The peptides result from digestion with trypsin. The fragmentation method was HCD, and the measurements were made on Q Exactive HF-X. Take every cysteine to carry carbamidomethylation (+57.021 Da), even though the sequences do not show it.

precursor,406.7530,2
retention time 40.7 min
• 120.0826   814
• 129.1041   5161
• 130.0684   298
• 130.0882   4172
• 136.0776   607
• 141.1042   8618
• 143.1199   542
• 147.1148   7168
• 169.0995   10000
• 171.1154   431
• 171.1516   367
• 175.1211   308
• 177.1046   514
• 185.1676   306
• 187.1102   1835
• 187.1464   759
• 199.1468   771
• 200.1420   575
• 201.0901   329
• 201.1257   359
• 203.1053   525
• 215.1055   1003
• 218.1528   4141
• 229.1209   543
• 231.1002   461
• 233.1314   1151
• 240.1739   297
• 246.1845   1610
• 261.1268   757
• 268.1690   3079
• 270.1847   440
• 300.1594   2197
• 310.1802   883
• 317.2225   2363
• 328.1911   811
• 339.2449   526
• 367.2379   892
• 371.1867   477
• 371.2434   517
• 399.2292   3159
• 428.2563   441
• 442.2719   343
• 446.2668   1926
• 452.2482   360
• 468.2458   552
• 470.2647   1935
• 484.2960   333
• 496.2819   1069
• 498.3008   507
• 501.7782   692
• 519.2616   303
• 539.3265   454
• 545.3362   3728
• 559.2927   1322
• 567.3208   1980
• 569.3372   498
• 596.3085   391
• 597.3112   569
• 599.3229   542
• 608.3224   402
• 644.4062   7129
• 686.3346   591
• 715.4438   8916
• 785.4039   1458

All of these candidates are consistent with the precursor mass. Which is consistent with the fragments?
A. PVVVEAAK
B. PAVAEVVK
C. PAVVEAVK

Answer: C

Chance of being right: 0.99
Fragment ions: y1 at 147.1148, y2 at 246.1845, y3 at 317.2225, y4 at 446.2668, y5 at 545.3362, y6 at 644.4062, y7 at 715.4438, b2 at 169.0995, b3 at 268.1690, b4 at 367.2379, b5 at 496.2819, b6 at 567.3208, y1-18 at 129.1041, y1-17 at 130.0882, y4-18 at 428.2563, a2 at 141.1042, a3 at 240.1739, a4 at 339.2449, a6 at 539.3265, int(AV-28) at 143.1199, int(AV) at 171.1154, int(VV-28) at 171.1516, int(VV) at 199.1468, int(EA) at 201.0901, int(VE-28) at 201.1257, int(VE) at 229.1209, int(AVV) at 270.1847, int(VEA) at 300.1594, int(VVE-18) at 310.1802, int(VVE) at 328.1911, int(AVVE) at 399.2292